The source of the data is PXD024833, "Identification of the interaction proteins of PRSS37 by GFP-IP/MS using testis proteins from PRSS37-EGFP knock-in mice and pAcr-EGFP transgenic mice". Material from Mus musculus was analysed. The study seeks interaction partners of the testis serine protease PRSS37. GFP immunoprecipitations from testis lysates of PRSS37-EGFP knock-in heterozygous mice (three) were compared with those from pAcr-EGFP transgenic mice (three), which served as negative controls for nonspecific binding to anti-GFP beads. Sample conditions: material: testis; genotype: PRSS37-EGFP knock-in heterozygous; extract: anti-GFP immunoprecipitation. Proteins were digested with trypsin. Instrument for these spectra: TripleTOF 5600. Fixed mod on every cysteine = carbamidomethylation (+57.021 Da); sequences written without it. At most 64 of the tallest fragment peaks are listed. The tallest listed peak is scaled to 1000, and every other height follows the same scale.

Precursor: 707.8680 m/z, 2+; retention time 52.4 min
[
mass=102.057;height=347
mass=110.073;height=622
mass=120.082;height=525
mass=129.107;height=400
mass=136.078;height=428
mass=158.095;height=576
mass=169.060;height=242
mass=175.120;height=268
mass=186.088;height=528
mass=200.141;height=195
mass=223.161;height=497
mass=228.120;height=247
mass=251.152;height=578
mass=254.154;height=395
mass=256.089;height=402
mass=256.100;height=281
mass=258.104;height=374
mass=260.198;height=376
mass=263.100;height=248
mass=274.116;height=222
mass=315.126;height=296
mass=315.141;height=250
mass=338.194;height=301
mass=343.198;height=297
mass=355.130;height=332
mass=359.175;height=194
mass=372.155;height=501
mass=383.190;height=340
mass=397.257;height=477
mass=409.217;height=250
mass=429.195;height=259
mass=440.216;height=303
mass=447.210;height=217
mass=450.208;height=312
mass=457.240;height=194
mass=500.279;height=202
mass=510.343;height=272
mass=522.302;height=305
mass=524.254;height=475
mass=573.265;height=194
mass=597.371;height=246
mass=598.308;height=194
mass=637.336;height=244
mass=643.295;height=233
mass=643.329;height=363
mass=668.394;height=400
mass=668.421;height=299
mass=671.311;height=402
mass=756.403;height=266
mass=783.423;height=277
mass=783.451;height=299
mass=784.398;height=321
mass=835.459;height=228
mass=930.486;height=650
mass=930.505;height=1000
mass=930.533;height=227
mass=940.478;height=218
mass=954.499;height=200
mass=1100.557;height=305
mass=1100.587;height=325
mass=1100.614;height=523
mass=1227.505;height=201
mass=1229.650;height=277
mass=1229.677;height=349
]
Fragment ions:
| m/z | ion |
|---|---|
| 102.057 | immonium E |
| 110.073 | immonium H |
| 120.082 | immonium F |
| 158.095 | a(2) |
| 169.060 | b(2)-NH3 |
| 186.088 | b(2) |
| 260.198 | y(2) |
| 315.126 | b(3) |
| 355.130 | b(4)-NH3 |
| 372.155 | b(4) |
| 397.257 | y(3) |
| 457.240 | y(8)-NH3++ |
| 510.343 | y(4) |
| 522.302 | y(9)++ |
| 597.371 | y(5) |
| 668.421 | y(6) |
| 783.423 | y(7) |
| 930.505 | y(8) |
| 1100.614 | y(10) |
| 1229.650 | y(11) |
Interpretation: NAEGIFDASLHLK
Certainty: confident
Alternative assignments: none in contention
Modified residues: none
Chemical formula: C63H99N17O20
Calculated monoisotopic mass: 1413.7252 Da
Intensity explained: 38%
Bond coverage: 10 of 12
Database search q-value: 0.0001
From protein: Centrosomal protein of 290 kDa (Cep290, Q6A078)
Protein's organism: Mus musculus
Residues the ladder does not order: N1-A2, L12-K13